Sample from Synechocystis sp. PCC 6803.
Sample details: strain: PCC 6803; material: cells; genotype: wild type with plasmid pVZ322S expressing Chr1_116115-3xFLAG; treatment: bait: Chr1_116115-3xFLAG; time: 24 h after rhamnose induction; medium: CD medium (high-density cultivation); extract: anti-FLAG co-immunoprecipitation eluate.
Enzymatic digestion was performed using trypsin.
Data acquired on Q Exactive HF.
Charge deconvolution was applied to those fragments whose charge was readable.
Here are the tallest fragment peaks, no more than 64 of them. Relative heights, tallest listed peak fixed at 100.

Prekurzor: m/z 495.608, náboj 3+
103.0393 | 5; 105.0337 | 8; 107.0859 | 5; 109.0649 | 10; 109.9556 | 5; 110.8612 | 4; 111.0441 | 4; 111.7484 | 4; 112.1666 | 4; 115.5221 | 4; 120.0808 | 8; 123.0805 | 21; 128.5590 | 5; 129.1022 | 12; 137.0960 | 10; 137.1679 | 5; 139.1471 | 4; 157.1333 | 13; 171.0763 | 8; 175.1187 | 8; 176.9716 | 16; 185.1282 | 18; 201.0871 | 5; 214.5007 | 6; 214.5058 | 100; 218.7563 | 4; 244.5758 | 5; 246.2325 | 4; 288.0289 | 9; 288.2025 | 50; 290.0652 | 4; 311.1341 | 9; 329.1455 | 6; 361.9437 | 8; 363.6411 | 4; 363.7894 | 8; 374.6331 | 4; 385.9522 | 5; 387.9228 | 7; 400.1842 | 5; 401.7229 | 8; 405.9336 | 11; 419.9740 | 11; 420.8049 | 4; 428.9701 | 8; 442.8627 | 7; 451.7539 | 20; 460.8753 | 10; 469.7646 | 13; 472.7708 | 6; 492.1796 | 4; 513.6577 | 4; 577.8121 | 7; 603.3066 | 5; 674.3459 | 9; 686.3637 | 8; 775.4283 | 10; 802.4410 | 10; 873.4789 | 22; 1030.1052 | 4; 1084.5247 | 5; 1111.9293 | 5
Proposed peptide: IAEQAVAKAEADLR 99%
Modified residues: none
Calculated mass: 1483.7995 Da
Share of listed intensity explained: 29%
Bond coverage: 8 of 13
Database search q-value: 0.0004
Source protein: ATP synthase subunit b (atpF, P27181)
Protein's organism: Synechocystis sp.
Observed mass: 1483.802 Da
Order taken from the database: E3-V6, E10-D12
What each peak is: 157.1333 [a2] | 175.1187 [y1] | 185.1282 [b2] | 288.2025 [y2] | 311.1341 [internal AEQ-H2O] | 329.1455 [internal AEQ] | 400.1842 [internal AEQA] | 401.7229 [y7^2] | 577.8121 [y11-NH3^2] | 603.3066 [y5] | 674.3459 [y6] | 686.3637 [y13^2] | 802.4410 [y7] | 873.4789 [y8]